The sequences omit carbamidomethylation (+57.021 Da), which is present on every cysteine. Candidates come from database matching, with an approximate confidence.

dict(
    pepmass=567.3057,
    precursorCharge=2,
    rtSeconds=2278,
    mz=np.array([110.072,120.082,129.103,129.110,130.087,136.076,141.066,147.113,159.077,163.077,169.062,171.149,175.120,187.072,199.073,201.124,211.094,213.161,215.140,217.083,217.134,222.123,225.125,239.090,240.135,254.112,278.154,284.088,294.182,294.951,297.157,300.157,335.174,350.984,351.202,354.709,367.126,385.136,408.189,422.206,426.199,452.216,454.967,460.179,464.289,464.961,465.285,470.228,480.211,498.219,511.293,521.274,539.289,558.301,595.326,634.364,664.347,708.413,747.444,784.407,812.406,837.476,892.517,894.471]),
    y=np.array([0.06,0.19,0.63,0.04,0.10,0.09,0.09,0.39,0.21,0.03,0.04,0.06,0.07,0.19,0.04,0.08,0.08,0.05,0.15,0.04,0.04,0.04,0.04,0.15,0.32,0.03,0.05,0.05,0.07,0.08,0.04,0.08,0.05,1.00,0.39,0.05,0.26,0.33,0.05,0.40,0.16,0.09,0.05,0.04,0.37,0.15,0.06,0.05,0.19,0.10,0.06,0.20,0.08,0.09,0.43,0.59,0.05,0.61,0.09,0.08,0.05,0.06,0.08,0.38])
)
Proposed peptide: (-17.03)-QKGELMIGFK (confident, 99%)
Modifications: cyclisation to pyroglutamate on the N-terminus | Formula: C52H84N12O14S | Theoretical neutral mass: 1132.5951 Da | Error: +1.6 ppm | Bond coverage: 8 of 9 | Order taken from the database: Q1-K2
Peak assignments: 129.103 -> y1-H2O, 708.413 -> y6, 595.326 -> y5, 147.113 -> y1, 351.202 -> y3, 894.471 -> y8, 464.289 -> y4, 240.135 -> b2, 521.274 -> b5-H2O, 120.082 -> imm(F), 426.199 -> b4, 130.087 -> y1-NH3, 558.301 -> prec-H2O^2+, 539.289 -> b5, 300.157 -> internal-GEL, 294.182 -> y2, 408.189 -> b4-H2O, 354.709 -> y6^2+, 222.123 -> b2-H2O, 297.157 -> b3

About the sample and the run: organism=Homo sapiens. enzyme=trypsin. MS2 fragmentation method: HCD.